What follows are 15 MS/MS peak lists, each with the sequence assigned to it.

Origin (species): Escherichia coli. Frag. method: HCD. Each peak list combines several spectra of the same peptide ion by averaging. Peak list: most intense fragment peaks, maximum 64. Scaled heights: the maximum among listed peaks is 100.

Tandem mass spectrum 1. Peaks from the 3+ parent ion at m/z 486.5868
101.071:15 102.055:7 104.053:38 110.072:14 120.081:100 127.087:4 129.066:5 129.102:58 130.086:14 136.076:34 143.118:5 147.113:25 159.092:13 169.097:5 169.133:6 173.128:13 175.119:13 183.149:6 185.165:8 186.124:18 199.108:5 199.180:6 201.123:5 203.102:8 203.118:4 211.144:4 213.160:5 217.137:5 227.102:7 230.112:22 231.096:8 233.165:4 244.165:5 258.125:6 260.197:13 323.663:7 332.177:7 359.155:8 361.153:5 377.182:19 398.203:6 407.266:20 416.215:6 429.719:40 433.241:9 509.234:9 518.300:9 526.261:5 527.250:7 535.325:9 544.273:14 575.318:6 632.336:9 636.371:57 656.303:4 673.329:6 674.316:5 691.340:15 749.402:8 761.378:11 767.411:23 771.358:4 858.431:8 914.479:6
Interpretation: GKTEQFMTQFLK, probability 0.99
Modifications: none | Order not shown by the fragments: G1-K2, T3-E4
Peak annotations:
ion	m/z
Q immonium	101.07
E immonium	102.06
M immonium	104.05
F immonium	120.08
y1-18	129.10
y1-17	130.09
y1	147.11
b2-17	169.10
b2	186.12
int(TE-28)	203.10
int(TQ)	230.11
int(TE)	231.10
y2	260.20
int(TEQ)	359.16
int(MTQ)	361.15
int(TQF)	377.18
b4-18	398.20
y3	407.27
b4	416.22
y4-17	518.30
b5-17	527.25
y4	535.33
b5	544.27
y5	636.37
b6-18	673.33
b6-17	674.32
b6	691.34
y6-18	749.40
y6	767.41
y7	914.48

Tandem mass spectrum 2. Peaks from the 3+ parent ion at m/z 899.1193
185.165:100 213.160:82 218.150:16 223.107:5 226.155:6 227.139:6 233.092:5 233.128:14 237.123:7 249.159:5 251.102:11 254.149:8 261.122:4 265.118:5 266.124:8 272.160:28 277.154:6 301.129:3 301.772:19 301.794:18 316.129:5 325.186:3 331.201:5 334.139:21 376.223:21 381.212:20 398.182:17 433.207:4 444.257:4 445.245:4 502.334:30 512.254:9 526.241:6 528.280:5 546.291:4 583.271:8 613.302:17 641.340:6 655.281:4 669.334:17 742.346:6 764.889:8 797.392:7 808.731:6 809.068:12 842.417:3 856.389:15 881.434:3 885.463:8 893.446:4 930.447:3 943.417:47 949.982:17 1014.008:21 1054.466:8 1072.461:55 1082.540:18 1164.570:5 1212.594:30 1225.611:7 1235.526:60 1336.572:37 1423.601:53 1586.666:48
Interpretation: GLTPYHQEQLAGGTPEENRDILTR, probability 0.90
Modifications: none | Order not shown by the fragments: G1-L2, P4-Y5, Q9-L10, A11-E17, N18-D20, I21-R24
Peak annotations:
ion	m/z
b3-18	254.15
b3	272.16
int(PYH)	398.18
y7^2	444.26
y4	502.33
int(PYHQ)	526.24
a6	641.34
int(PYHQE)	655.28
b6	669.33
y14^2	764.89
b7	797.39
y21^3	808.73
y21^3 isotope	809.07
y22^3	842.42
y16^2	885.46
parent-17^3	893.45
y17^2	949.98
y18^2	1014.01
y19^2	1082.54
y21^2	1212.59
y10-17	1225.61

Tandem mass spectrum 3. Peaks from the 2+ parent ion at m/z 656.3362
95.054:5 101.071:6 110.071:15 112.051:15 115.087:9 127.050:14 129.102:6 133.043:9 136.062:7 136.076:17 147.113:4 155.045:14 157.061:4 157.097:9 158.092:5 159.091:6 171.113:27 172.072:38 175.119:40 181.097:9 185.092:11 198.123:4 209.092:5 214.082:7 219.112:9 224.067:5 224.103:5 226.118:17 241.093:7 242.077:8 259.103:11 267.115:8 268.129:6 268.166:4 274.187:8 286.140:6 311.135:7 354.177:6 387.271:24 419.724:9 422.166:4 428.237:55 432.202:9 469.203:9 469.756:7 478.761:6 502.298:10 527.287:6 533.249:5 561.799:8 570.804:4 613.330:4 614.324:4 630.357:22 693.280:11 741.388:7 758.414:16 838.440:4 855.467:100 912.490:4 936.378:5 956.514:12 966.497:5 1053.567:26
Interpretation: GNSPTPQQDLVR, probability 0.99
Modifications: none | Order not shown by the fragments: G1-N2
Peak annotations:
ion	m/z
Q immonium	101.07
b2-17	155.05
int(SP-28)	157.10
y1-17	158.09
b2	172.07
y1	175.12
int(SP)	185.09
int(PQ-28)	198.12
int(PQ)	226.12
b3-18	241.09
b3-17	242.08
b3	259.10
int(SPT-18)	268.13
y2	274.19
int(SPT)	286.14
int(PQQ)	354.18
y3	387.27
y7-17^2	419.72
y7^2	428.24
int(PQQD)	469.20
y8-18^2	469.76
y8^2	478.76
y4	502.30
y9^2	527.29
y10-18^2	561.80
y10^2	570.80
y5-17	613.33
y5	630.36
y6-17	741.39
y6	758.41
y7-17	838.44
y7	855.47
y8	956.51
y9	1053.57

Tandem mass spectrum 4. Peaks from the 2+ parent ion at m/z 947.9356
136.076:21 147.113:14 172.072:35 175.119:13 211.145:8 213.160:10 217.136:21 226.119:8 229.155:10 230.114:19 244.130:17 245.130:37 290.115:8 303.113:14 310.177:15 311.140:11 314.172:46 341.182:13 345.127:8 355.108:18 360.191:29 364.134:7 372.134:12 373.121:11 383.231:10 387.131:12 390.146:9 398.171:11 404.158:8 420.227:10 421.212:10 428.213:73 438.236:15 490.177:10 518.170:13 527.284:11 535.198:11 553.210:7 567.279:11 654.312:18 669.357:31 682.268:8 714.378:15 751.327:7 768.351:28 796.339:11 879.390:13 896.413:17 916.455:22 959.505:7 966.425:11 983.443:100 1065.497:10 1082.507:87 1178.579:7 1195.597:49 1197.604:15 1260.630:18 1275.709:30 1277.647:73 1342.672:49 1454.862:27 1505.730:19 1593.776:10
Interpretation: GNMSYFIVSQNSEQYK, probability 0.99
Modifications: none | Order not shown by the fragments: G1-N2
Peak annotations:
ion	m/z
Y immonium	136.08
y1	147.11
b2	172.07
int(IV)	213.16
b3	303.11
y2	310.18
int(YF)	311.14
b4-18	372.13
b4-17	373.12
b4	390.15
int(SYF)	398.17
y3-18	420.23
y3-17	421.21
y3	438.24
b5-18	535.20
b5	553.21
y4	567.28
y5	654.31
b6-18	682.27
y6-17	751.33
y6	768.35
b7-17	796.34
y7-17	879.39
y7	896.41
y8-17	966.43
y8	983.44
y9	1082.51
y10-17	1178.58
y10	1195.60
y11	1342.67
y12	1505.73

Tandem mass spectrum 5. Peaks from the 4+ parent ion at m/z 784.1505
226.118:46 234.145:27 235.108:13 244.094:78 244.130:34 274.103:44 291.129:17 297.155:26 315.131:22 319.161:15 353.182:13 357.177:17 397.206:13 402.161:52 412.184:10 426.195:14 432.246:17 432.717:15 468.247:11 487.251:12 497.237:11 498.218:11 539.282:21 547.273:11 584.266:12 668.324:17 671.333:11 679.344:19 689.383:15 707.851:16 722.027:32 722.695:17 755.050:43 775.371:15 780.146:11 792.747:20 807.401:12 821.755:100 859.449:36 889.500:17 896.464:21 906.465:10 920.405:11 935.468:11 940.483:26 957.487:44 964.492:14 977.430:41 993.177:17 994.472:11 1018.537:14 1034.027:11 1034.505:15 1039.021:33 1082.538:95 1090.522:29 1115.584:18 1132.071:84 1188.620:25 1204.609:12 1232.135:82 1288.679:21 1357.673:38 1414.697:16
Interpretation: GVSADQISIVSYGKEKPAVLGHDEAAYSKN, probability 0.90
Modifications: none | Order not shown by the fragments: G1-V2, D5-Q6, G13-N30
Peak annotations:
ion	m/z
b3-18	226.12
int(AY)	235.11
int(DQ)	244.09
b3	244.13
int(SAD)	274.10
b4-18	297.16
int(ADQ)	315.13
int(DQI)	357.18
int(SADQ)	402.16
b5-18	412.18
b7	671.33
y20^3	722.03
y21^3	755.05
y22^3	792.75
y23^3	821.76
y24^3	859.45
y26^3	940.48
y18^2	957.49
y28^3	993.18
y19^2	1039.02
y20^2	1082.54
y21^2	1132.07
y22^2	1188.62
y23^2	1232.14
y24^2	1288.68

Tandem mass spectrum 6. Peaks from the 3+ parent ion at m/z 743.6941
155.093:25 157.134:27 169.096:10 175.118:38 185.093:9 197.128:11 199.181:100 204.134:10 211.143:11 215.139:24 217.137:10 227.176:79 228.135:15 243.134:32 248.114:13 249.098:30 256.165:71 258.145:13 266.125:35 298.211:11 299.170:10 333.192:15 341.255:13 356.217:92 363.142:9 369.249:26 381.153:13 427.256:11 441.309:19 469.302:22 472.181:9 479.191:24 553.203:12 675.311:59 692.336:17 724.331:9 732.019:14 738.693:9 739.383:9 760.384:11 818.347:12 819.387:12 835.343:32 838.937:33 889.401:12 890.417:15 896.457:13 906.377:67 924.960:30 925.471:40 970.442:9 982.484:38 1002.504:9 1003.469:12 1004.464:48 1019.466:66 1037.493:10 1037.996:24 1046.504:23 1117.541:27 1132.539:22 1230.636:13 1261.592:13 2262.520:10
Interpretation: HQDGDAAEQAALTMIASSTRR, probability 0.90
Modifications: none | Order not shown by the fragments: A6-R20
Peak annotations:
ion	m/z
y1	175.12
b2-18	248.11
b2-17	249.10
int(AAL)	256.17
b2	266.13
b3-18	363.14
b3	381.15
b5	553.20
y16^2	838.94
b18-18^2	890.42
y17^2	896.46
y18^2	924.96
y18^2 isotope	925.47
y19^2	982.48
b20-17^2	1019.47
y20-18^2	1037.49
y20-17^2	1038.00
y20^2	1046.50

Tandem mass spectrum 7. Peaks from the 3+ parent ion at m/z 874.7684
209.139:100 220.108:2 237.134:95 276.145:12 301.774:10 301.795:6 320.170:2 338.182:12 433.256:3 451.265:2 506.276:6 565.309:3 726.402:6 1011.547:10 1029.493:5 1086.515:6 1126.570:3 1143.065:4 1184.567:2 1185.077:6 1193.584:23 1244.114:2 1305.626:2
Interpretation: HVTLNGSEESIITDDERPFVAHR, probability 0.90
Modifications: none | Order not shown by the fragments: H1-V2, G6-D14, E16-R17, P18-R23
Peak annotations:
ion	m/z
a2	209.14
b2	237.13
b3-18	320.17
b3	338.18
b4-18	433.26
b4	451.27
y8^2	506.28
b5	565.31
y6	726.40
y8	1011.55
y18^2	1029.49
y19^2	1086.52
y9	1126.57
y20^2	1143.07
y21-17^2	1185.08
y21^2	1193.58

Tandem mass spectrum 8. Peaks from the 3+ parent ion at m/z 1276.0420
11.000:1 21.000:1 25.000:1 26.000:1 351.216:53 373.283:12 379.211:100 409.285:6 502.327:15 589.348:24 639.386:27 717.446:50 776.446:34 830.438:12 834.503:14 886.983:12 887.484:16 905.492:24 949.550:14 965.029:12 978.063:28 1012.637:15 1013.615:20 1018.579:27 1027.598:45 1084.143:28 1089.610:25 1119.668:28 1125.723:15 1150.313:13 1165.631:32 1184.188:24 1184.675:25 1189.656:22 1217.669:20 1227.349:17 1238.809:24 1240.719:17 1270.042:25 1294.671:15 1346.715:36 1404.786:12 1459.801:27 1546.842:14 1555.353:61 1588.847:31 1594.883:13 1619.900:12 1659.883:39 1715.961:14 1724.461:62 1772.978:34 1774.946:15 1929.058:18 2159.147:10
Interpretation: GLAHPLKPVVLLGSN[Deamidated]GLTEGVLAEIEQALEHHELIK, probability 0.99
Modifications: deamidation on N15 | Order not shown by the fragments: G1-H4, P5-L6, P8-V10, G13-L17, T18-E19, L34-K36
Peak annotations:
ion	m/z
a4	351.22
y3	373.28
b4	379.21
int(PVVL)	409.29
y4	502.33
b6	589.35
y5	639.39
b7	717.45
y6	776.45
y14^2	830.44
b17^2	834.50
y15^2	886.98
y7-18	887.48
y7	905.49
b19^2	949.55
y17^2	965.03
b20^2	978.06
b10	1012.64
y8	1018.58
b21^2	1027.60
b22^2	1084.14
y9	1089.61
b23^2	1119.67
b11	1125.72
b24^2	1184.19
b24^2 isotope	1184.68
y10	1217.67
b12	1238.81
b25^2	1240.72
parent-18^3	1270.04
y24^2	1294.67
y11	1346.72
b28^2	1404.79
y12	1459.80
y29-17^2	1546.84
y29^2	1555.35
y13	1588.85
y14	1659.88
y32-17^2	1715.96
y32^2	1724.46
y15	1772.98
y17	1929.06
y19	2159.15

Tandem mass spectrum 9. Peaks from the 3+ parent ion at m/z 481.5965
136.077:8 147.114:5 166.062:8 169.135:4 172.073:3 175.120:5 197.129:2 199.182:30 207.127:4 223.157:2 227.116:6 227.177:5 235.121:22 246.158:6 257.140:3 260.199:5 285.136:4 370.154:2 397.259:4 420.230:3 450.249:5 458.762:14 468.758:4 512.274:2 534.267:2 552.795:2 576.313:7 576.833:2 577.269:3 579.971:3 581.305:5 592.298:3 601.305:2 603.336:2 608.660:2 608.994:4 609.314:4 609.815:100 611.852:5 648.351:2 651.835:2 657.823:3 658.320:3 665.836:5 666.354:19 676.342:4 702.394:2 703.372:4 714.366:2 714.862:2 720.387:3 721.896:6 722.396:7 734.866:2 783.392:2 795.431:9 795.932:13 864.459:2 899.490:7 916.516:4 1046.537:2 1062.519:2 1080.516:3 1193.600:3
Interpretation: GYADRIQEIHIK, probability 0.90
Modifications: none | Order not shown by the fragments: G1-Y2, A3-I6, Q7-I9
Peak annotations:
ion	m/z
Y immonium	136.08
y1	147.11
y2	260.20
y3	397.26
b10^2	592.30
y10-17^2	603.34
y10^2	611.85
a6	648.35
b6	676.34
parent^2	721.90
parent^2 isotope	722.40
b9	1046.54

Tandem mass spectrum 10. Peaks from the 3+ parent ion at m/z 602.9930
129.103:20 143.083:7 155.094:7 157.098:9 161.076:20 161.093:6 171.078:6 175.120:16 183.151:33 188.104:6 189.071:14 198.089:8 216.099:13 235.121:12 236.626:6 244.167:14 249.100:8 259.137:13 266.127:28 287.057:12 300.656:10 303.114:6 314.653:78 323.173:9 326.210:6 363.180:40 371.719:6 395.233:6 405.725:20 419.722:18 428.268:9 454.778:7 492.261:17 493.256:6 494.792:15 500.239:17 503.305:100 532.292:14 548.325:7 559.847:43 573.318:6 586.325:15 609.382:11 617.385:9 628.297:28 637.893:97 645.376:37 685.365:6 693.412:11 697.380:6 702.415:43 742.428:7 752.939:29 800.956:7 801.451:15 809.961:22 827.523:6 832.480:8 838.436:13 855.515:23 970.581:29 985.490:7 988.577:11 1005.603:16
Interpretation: GMNTEGVLPGPLNVPRR, probability 0.99
Modifications: none | Order not shown by the fragments: G1-M2, G10-R16
Peak annotations:
ion	m/z
int(GV-28)	129.10
int(GV)	157.10
a2	161.08
y1	175.12
int(NT-28)	188.10
b2	189.07
int(NT-18)	198.09
int(NT)	216.10
b3	303.11
y8^2	454.78
y9-17^2	494.79
y9^2	503.31
y10^2	559.85
y11^2	609.38
y12^2	637.89
y13-18^2	693.41
y13^2	702.42
y14^2	752.94
y15-18^2	800.96
y15-17^2	801.45
y15^2	809.96
y9-17	988.58
y9	1005.60

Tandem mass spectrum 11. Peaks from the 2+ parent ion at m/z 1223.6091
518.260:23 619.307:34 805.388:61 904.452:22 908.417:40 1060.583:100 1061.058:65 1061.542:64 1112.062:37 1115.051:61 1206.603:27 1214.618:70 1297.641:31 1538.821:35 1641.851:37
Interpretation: HSTPEQIDKIAQGHVWTGQDAK, probability 0.90
Modifications: none | Order not shown by the fragments: H1-T3, P4-D8, K9-I10, A11-H14, G18-D20, A21-K22
Peak annotations:
ion	m/z
y5	518.26
y6	619.31
y7	805.39
y8	904.45
b8	908.42
y19^2	1061.06
y19^2 isotope	1061.54
b20^2	1115.05
parent-18^2	1214.62
y12	1297.64
y14	1538.82
b15	1641.85

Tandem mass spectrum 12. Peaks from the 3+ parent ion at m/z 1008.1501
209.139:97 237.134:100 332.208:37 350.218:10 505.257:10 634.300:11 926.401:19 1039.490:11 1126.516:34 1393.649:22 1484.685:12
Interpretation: HVLC[Carbamidomethyl]TDISRDGTLAGSNVSLYEEVC[Carbamidomethyl]AR, probability 0.90
Modifications: carbamidomethylation on C4 and carbamidomethylation on C25 | Order not shown by the fragments: H1-V2, C4-V18, Y21-E22, V24-R27
Peak annotations:
ion	m/z
a2	209.14
b2	237.13
b3-18	332.21
b3	350.22
y4	505.26
y5	634.30
y7	926.40
y8	1039.49
y9	1126.52
y25^2	1393.65

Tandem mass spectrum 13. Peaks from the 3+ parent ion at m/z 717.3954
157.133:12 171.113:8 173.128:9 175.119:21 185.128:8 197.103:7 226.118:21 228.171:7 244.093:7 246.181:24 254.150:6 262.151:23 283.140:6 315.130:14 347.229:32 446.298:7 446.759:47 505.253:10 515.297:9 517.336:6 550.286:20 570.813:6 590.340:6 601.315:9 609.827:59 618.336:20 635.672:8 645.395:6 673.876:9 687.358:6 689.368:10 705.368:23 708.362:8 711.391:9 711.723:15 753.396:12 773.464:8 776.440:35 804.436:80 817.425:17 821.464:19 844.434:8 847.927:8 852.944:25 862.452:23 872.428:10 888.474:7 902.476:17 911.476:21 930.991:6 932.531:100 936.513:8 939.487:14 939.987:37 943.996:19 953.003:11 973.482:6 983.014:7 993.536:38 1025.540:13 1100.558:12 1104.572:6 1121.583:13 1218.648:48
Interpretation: GRYQISVKPQGYQQAVTVK, probability 0.99
Modifications: none | Order not shown by the fragments: G1-Q4, V18-K19
Peak annotations:
ion	m/z
int(AV)	171.11
b2-17	197.10
int(PQ)	226.12
y2-18	228.17
y2	246.18
int(PQG)	283.14
y3	347.23
y4	446.30
b4	505.25
b9^2	515.30
y5	517.34
b10-17^2	570.81
a5	590.34
b5-17	601.32
y11^2	609.83
b5	618.34
y6	645.40
y12^2	673.88
b6-18	687.36
b12^2	689.37
b6	705.37
parent-18^3	711.39
parent-17^3	711.72
b13^2	753.40
a7	776.44
b7	804.44
b14^2	817.43
b15-17^2	844.43
b15^2	852.94
b16^2	902.48
b8	932.53
y8	936.51
b17-18^2	944.00
b17^2	953.00
y9	993.54
y10-17	1104.57
y11	1218.65

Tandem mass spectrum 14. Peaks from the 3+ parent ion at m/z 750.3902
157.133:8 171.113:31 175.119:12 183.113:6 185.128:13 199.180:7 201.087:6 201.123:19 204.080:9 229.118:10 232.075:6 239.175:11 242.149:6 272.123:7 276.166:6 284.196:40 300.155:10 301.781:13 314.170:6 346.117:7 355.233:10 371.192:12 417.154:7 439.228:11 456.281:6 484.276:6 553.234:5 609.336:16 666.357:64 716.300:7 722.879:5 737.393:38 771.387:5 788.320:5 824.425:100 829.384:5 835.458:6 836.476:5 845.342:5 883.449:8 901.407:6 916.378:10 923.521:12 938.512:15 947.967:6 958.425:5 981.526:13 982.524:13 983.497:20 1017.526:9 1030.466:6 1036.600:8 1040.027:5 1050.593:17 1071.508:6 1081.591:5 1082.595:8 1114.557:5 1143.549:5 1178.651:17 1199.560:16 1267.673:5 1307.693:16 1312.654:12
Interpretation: GLLAEYGTHEQLLSAGGLYTR, probability 0.99
Modifications: none | Order not shown by the fragments: G1-L2, Y6-T8, G17-L18
Peak annotations:
ion	m/z
int(LA-28)	157.13
b2	171.11
y1	175.12
int(LS-18)	183.11
int(LA)	185.13
int(AE)	201.09
int(LS)	201.12
int(QL)	242.15
y2	276.17
b3	284.20
int(LAE)	314.17
b4	355.23
int(EQL)	371.19
y3	439.23
a5	456.28
b5	484.28
y5	609.34
y6	666.36
y13^2	722.88
y7	737.39
y8	824.43
y16^2	883.45
y17^2	947.97
y19^2	1040.03
y10	1050.59
b10	1071.51
y11	1178.65
b11	1199.56
y12	1307.69
b12	1312.65

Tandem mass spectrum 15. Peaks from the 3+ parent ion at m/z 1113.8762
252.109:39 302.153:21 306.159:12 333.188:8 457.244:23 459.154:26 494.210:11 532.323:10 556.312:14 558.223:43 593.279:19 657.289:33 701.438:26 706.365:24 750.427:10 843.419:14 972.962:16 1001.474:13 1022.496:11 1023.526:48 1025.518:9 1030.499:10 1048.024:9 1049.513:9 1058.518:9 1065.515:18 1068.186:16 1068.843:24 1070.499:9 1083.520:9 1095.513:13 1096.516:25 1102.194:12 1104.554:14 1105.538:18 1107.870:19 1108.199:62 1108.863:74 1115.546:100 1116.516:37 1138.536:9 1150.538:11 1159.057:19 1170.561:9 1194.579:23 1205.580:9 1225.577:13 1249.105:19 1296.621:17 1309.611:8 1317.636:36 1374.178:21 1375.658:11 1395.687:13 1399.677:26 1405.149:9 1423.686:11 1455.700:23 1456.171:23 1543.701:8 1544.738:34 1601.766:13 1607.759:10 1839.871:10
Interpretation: HNGGQVIHSADERVPFAEVASDGSEAFPFLR, probability 0.99
Modifications: none | Order not shown by the fragments: G3-Q5, R13-V14, P15-E18, G23-E25, A26-F27, P28-R31
Peak annotations:
ion	m/z
b2	252.11
b5	494.21
y4	532.32
b6	593.28
b7	706.37
y6	750.43
b8	843.42
b18^2	972.96
b10	1001.47
b19^2	1022.50
y9	1023.53
y19^2	1048.02
b20-17^2	1049.51
y30^3	1068.19
parent-18^3	1107.87
parent-17^3	1108.20
b11	1116.52
y10	1138.54
b22-17^2	1150.54
b22^2	1159.06
y22^2	1205.58
y11	1225.58
y23^2	1249.11
y12	1296.62
y24^2	1317.64
y25^2	1374.18
y13	1395.69
y26^2	1423.69
y29^2	1544.74
y30^2	1601.77
y17	1839.87